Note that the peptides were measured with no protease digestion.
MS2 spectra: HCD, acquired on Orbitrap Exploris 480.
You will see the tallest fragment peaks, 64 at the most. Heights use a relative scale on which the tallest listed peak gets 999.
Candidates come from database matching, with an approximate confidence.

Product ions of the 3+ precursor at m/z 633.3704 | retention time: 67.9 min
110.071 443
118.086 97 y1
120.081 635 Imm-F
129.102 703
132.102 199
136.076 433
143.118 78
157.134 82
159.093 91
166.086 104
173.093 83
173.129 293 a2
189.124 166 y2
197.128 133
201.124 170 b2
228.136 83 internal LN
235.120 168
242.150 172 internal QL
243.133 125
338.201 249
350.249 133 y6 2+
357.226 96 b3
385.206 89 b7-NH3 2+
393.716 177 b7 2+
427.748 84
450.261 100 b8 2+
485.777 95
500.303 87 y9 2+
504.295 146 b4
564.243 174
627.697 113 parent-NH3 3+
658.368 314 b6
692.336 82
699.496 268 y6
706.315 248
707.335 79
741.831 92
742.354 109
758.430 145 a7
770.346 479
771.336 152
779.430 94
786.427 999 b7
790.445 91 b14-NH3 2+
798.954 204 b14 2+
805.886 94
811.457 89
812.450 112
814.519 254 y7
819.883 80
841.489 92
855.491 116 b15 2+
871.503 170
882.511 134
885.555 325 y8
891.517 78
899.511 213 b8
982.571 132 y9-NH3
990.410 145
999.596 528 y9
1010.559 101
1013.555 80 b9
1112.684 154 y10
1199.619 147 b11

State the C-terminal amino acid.
V, that is, valine.

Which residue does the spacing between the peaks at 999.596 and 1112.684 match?
The gap is 113.088, which matches leucine or isoleucine (L/I), residue mass 113.084.

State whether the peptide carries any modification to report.
None to report.

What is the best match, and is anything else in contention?
SLRFPGQLNADLRKLAV
Confidence in the match: 99%

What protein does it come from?
Tubulin beta-3 chain (TUBB3, Q13509, Homo sapiens), residues 239 to 255 (shared; other genes: 2).

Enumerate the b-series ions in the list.
b2, b3, b4, b6, b7, b8, b9, b11, b14 and b15.